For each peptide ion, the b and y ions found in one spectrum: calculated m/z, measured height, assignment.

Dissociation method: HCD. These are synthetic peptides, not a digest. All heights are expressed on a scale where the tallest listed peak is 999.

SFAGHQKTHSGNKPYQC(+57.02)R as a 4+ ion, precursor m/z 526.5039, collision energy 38
<peaks>
(175.119, 63) (y1)
(235.108, 229) (b2)
(335.150, 58) (y2)
(362.166, 155) (y5^2+)
(416.196, 48) (y10^3+)
(426.213, 62) (y6^2+)
(463.208, 138) (y3)
(493.248, 53) (b14^3+)
(555.261, 130) (y9^2+)
(580.950, 60) (y14^3+)
(599.957, 127) (y15^3+)
(623.636, 147) (y16^3+)
(623.791, 98) (y10^2+)
(626.271, 179) (y4)
(674.315, 140) (y11^2+)
(723.324, 999) (y5)
(738.362, 137) (y12^2+)
(802.392, 77) (y13^2+)
(1022.484, 70) (y8)
</peaks>

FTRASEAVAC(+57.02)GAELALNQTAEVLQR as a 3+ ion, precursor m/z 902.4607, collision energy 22
<peaks>
(175.119, 421) (y1)
(303.178, 574) (y2)
(416.262, 969) (y3)
(472.762, 59) (y8^2+)
(515.330, 567) (y4)
(529.783, 150) (y9^2+)
(547.258, 39) (b10^2+)
(575.769, 90) (b11^2+)
(586.325, 142) (y10^2+)
(611.288, 202) (b12^2+)
(621.844, 114) (y11^2+)
(644.373, 414) (y5)
(675.809, 731) (b13^2+)
(678.386, 89) (y12^2+)
(692.336, 71) (b6)
(715.410, 562) (y6)
(732.351, 627) (b14^2+)
(742.907, 39) (y13^2+)
(763.373, 96) (b7)
(767.870, 837) (b15^2+)
(816.457, 758) (y7)
(824.412, 252) (b16^2+)
(862.442, 352) (b8)
(881.433, 329) (b17^2+)
(886.952, 69) (y16^2+)
(922.470, 54) (y17^2+)
(933.479, 269) (b9)
(944.516, 474) (y8)
(945.462, 445) (b18^2+)
(995.986, 220) (b19^2+)
(1031.505, 123) (b20^2+)
(1058.559, 999) (y9)
(1093.510, 121) (b10)
(1096.026, 178) (b21^2+)
(1145.560, 222) (b22^2+)
(1171.643, 519) (y10)
(1202.102, 98) (b23^2+)
(1221.568, 110) (b12)
(1242.680, 424) (y11)
(1266.132, 57) (b24^2+)
(1350.611, 129) (b13)
(1355.764, 126) (y12)
(1463.695, 108) (b14)
(1534.732, 148) (b15)
(1647.816, 64) (b16)
</peaks>

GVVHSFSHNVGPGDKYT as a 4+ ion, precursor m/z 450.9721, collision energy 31
<peaks>
(120.066, 285) (y1)
(157.097, 125) (b2)
(256.166, 20) (b3)
(322.491, 45) (b9^3+)
(340.666, 266) (y6^2+)
(355.514, 13) (b10^3+)
(369.177, 15) (y7^2+)
(393.224, 57) (b4)
(411.224, 71) (y3)
(426.212, 209) (b8^2+)
(464.221, 216) (b14^3+)
(470.221, 34) (y13^3+)
(480.257, 25) (b5)
(483.233, 999) (b9^2+)
(515.908, 33) (y14^3+)
(526.251, 89) (y4)
(532.767, 205) (b10^2+)
(544.262, 41) (y10^2+)
(548.930, 31) (y15^3+)
(561.274, 650) (b16^3+)
(561.278, 650) (b11^2+)
(583.272, 303) (y5)
(680.325, 160) (y6)
(695.829, 15) (b14^2+)
(704.828, 42) (y13^2+)
(714.357, 54) (b7)
(737.346, 98) (y7)
(851.416, 32) (b8)
(965.459, 21) (b9)
</peaks>

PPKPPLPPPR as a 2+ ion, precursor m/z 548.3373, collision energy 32
<peaks>
(175.119, 135) (y1)
(195.113, 76) (b2)
(323.208, 375) (b3)
(338.711, 41) (y6^2+)
(387.237, 994) (y7^2+)
(420.261, 46) (b4)
(451.285, 166) (y8^2+)
(466.277, 132) (y4)
(499.811, 159) (y9^2+)
(630.397, 49) (b6)
(676.414, 211) (y6)
(773.467, 999) (y7)
(901.562, 96) (y8)
(998.615, 135) (y9)
</peaks>

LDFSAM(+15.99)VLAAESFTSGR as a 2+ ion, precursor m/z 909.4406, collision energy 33
<peaks>
(175.119, 91) (y1)
(229.118, 150) (b2)
(232.140, 51) (y2)
(319.172, 75) (y3)
(376.187, 60) (b3)
(420.220, 110) (y4)
(463.219, 24) (b4)
(463.222, 24) (y9^2+)
(534.256, 77) (b5)
(567.289, 87) (y5)
(654.321, 332) (y6)
(681.291, 91) (b6)
(780.360, 82) (b7)
(783.363, 304) (y7)
(854.400, 627) (y8)
(925.437, 999) (y9)
(1038.521, 998) (y10)
(1137.590, 405) (y11)
(1284.625, 144) (y12)
(1355.662, 61) (y13)
(1442.694, 30) (y14)
</peaks>

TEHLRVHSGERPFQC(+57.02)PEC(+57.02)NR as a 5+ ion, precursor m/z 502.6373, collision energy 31
<peaks>
(175.119, 123) (y1)
(231.098, 80) (b2)
(289.162, 171) (y2)
(338.148, 217) (y5^2+)
(368.156, 78) (b3)
(437.238, 220) (b7^2+)
(449.193, 973) (y3)
(480.754, 81) (b8^2+)
(481.241, 151) (b4)
(516.267, 297) (b13^3+)
(558.953, 999) (b14^3+)
(578.235, 214) (y4)
(612.297, 582) (b15^3+)
(675.288, 376) (y5)
(773.897, 102) (b13^2+)
(837.927, 144) (b14^2+)
</peaks>

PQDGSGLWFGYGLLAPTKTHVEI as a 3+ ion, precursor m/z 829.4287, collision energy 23
<peaks>
(226.119, 271) (b2)
(261.145, 52) (y2)
(341.146, 94) (b3)
(462.761, 299) (y8^2+)
(485.199, 46) (b5)
(497.272, 50) (y4)
(498.280, 156) (y9^2+)
(554.822, 80) (y10^2+)
(611.364, 55) (y11^2+)
(655.305, 125) (b7)
(827.462, 59) (y7)
(841.384, 123) (b8)
(916.491, 171) (y16^2+)
(924.515, 999) (y8)
(988.452, 96) (b9)
(995.552, 345) (y9)
(1001.543, 116) (y18^2+)
(1045.059, 60) (y19^2+)
(1045.474, 52) (b10)
(1064.036, 134) (b20^2+)
(1073.570, 49) (y20^2+)
(1108.636, 200) (y10)
(1113.571, 66) (b21^2+)
(1131.084, 264) (y21^2+)
(1195.113, 57) (y22^2+)
(1208.537, 73) (b11)
(1265.559, 250) (b12)
(1278.742, 71) (y12)
(1378.643, 228) (b13)
</peaks>

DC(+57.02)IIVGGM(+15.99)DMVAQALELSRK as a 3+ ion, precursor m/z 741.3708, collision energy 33
<peaks>
(147.113, 169) (y1)
(276.065, 999) (b2)
(303.214, 39) (y2)
(389.149, 642) (b3)
(390.246, 45) (y3)
(502.233, 166) (b4)
(503.330, 119) (y4)
(508.298, 28) (y9^2+)
(623.353, 80) (y11^2+)
(632.373, 204) (y5)
(680.866, 28) (y12^2+)
(745.457, 165) (y6)
(782.895, 96) (y14^2+)
(811.405, 440) (y15^2+)
(816.494, 208) (y7)
(860.940, 334) (y16^2+)
(917.482, 329) (y17^2+)
(944.552, 273) (y8)
(974.024, 85) (y18^2+)
(1015.589, 653) (y9)
(1114.658, 264) (y10)
(1245.698, 100) (y11)
(1360.725, 72) (y12)
</peaks>

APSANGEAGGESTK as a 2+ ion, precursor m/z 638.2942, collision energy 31
<peaks>
(147.113, 44) (y1)
(248.160, 39) (y2)
(256.129, 18) (b3)
(327.166, 10) (b4)
(335.193, 70) (y3)
(441.209, 151) (b5)
(464.235, 13) (y4)
(498.231, 14) (b6)
(521.257, 38) (y5)
(578.278, 177) (y6)
(602.776, 57) (y13^2+)
(627.273, 32) (b7)
(649.315, 232) (y7)
(698.310, 25) (b8)
(778.358, 113) (y8)
(835.379, 999) (y9)
(941.396, 18) (b11)
</peaks>

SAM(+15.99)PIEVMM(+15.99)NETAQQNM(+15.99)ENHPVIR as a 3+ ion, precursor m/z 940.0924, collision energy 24
<peaks>
(159.076, 29) (b2)
(175.119, 61) (y1)
(306.112, 169) (b3)
(484.324, 79) (y4)
(516.249, 56) (b5)
(645.291, 43) (b6)
(744.360, 49) (b7)
(841.899, 25) (y14^2+)
(898.921, 28) (y15^2+)
(972.439, 101) (y16^2+)
(1022.436, 117) (b9)
(1037.959, 205) (y17^2+)
(1087.493, 176) (y18^2+)
(1125.547, 26) (y9)
(1152.014, 254) (y19^2+)
(1208.556, 50) (y20^2+)
(1257.083, 999) (y21^2+)
</peaks>

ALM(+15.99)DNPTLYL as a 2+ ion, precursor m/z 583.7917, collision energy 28
<peaks>
(132.102, 606) (y1)
(185.128, 104) (b2)
(295.165, 999) (y2)
(561.234, 220) (b5)
(606.350, 99) (y5)
(759.334, 283) (b7)
(872.418, 444) (b8)
</peaks>

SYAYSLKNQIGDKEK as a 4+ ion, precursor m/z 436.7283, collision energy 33
<peaks>
(147.113, 428) (y1)
(251.103, 476) (b2)
(260.142, 12) (y4^2+)
(276.155, 267) (y2)
(288.653, 31) (y5^2+)
(311.166, 19) (y8^3+)
(322.140, 213) (b3)
(345.195, 37) (y6^2+)
(391.559, 15) (y10^3+)
(404.250, 360) (y3)
(420.570, 26) (y11^3+)
(466.246, 37) (y8^2+)
(474.924, 25) (y12^3+)
(498.603, 20) (y13^3+)
(519.277, 102) (y4)
(530.293, 434) (y9^2+)
(576.299, 999) (y5)
(586.835, 197) (y10^2+)
(613.314, 74) (b11^2+)
(630.351, 864) (y11^2+)
(689.383, 236) (y6)
(711.883, 248) (y12^2+)
(747.402, 98) (y13^2+)
(817.441, 57) (y7)
(931.484, 366) (y8)
(1059.579, 129) (y9)
(1172.663, 14) (y10)
</peaks>

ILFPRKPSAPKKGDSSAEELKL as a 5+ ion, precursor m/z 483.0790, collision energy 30
<peaks>
(132.102, 455) (y1)
(187.144, 54) (y3^2+)
(227.175, 751) (b2)
(260.197, 999) (y2)
(316.187, 27) (y5^2+)
(373.281, 572) (y3)
(502.324, 526) (y4)
(512.640, 40) (b14^3+)
(541.651, 93) (b15^3+)
(552.965, 42) (y16^3+)
(570.661, 230) (b16^3+)
(594.340, 458) (b17^3+)
(631.366, 607) (y5)
(680.048, 392) (y19^3+)
(680.369, 463) (b19^3+)
(701.383, 104) (y13^2+)
(702.403, 219) (y6)
(729.071, 52) (y20^3+)
</peaks>